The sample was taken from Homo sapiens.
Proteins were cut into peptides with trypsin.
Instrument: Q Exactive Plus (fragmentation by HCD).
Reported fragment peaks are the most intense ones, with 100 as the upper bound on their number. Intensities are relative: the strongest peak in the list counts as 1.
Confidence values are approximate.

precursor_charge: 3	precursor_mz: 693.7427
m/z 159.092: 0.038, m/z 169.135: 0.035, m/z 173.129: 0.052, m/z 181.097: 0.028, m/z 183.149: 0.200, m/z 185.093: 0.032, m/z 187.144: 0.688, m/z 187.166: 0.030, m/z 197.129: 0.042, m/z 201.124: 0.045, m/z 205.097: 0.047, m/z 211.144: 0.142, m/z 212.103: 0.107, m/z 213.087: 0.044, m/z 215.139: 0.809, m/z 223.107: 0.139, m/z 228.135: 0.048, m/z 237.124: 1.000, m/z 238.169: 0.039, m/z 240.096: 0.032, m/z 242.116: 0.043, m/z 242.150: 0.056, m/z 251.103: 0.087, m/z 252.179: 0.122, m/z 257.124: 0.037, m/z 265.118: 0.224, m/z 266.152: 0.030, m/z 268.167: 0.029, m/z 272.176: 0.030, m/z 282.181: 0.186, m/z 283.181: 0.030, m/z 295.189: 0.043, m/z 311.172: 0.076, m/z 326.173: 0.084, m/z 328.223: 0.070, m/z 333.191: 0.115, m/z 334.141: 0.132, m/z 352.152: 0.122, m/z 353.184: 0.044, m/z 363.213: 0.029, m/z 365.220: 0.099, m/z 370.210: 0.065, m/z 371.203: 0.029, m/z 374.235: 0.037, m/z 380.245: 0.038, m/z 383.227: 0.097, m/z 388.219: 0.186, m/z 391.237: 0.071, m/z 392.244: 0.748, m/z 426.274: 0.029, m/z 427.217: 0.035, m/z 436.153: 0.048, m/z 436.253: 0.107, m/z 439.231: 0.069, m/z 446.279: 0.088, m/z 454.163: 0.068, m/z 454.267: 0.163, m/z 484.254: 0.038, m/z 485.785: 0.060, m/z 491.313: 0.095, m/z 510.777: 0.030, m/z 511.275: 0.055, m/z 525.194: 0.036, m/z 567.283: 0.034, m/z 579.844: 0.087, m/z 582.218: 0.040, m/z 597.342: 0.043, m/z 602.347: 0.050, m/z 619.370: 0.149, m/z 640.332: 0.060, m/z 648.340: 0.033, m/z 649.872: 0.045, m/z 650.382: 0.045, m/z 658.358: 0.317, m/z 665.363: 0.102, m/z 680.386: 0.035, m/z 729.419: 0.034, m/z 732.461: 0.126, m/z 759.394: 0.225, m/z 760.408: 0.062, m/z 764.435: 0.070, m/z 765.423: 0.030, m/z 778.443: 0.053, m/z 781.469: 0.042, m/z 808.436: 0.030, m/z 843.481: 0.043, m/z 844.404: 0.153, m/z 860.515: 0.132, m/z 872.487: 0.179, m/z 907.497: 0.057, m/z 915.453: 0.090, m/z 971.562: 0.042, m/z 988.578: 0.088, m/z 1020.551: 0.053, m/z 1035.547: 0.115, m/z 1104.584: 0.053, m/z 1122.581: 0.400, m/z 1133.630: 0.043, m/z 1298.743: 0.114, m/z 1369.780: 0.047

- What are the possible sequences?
  TIIPLATAPNVQQIQVPGSK(+4.03)
Est. probability: 99%

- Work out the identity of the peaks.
  y2 at 238.17, y3 at 295.19, y4 at 392.24, y5 at 491.31, y6 at 619.37, y7 at 732.46, y8 at 860.52, y9 at 988.58, y12 at 1298.74, y12++ at 649.87, y13 at 1369.78, b2 at 215.14, b3 at 328.22, y4-H2O at 374.24, y6-NH3 at 602.35, y8-NH3 at 843.48, y9-H2O++ at 485.79, b2-H2O at 197.13, a2 at 187.14, internal PGS at 242.12, internal PLA at 282.18, internal PNV at 311.17, internal QQI at 370.21, internal PLAT at 383.23, internal PNVQ at 439.23, internal PLATA at 454.27

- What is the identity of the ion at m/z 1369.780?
  m/z 1369.780 is y13: the last 13 residues (APNVQQIQVPGSK), charge 1+.

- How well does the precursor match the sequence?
  Calculation gives m/z 693.7419, hence an error of +1.2 ppm.

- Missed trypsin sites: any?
  No missed sites.